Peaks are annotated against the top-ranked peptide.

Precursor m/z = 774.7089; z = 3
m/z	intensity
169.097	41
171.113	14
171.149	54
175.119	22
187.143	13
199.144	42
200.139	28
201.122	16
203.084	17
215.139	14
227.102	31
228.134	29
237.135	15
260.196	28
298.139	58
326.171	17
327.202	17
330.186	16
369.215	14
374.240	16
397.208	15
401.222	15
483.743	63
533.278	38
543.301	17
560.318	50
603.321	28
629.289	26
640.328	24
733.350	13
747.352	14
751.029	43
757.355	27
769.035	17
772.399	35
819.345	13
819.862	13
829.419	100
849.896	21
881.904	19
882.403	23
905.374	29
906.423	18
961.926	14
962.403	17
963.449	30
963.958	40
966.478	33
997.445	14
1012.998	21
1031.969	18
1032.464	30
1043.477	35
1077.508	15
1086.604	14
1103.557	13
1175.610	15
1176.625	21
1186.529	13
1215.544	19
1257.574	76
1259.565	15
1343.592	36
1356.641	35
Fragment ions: 260.196 y2; 374.240 y3; 560.318 y4; 772.399 y6; 829.419 y7; 966.478 y8; 483.743 y8^2; 533.278 y9^2; 640.328 y11^2; 757.355 y13^2; 849.896 y15^2; 1012.998 y18^2; 1077.508 y19^2; 751.029 y20^3; 169.097 b2; 298.139 b3; 397.208 b4; 1043.477 b10; 1257.574 b12; 1356.641 b13; 747.352 b14^2; 881.904 b17^2; 1031.969 b19^2; 369.215 a4; 769.035 precursor-NH3^3; 200.139 internal-NL-CO; 227.102 internal-PE; 228.134 internal-NL; 237.135 internal-VH; 326.171 internal-PEV; 327.202 internal-VNL; 882.403 b17^2 iso1; 1032.464 b19^2 iso1
Top hit: APEVNLNAPDVDVHGPDWNLK plus a sodium ion in place of a proton (+21.982 Da), site not determined
Certainty: fairly high, 90%
Species: Homo sapiens

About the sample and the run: The study covers Homo sapiens and Mus musculus. The protease here was trypsin. The peptides were measured on Q Exactive.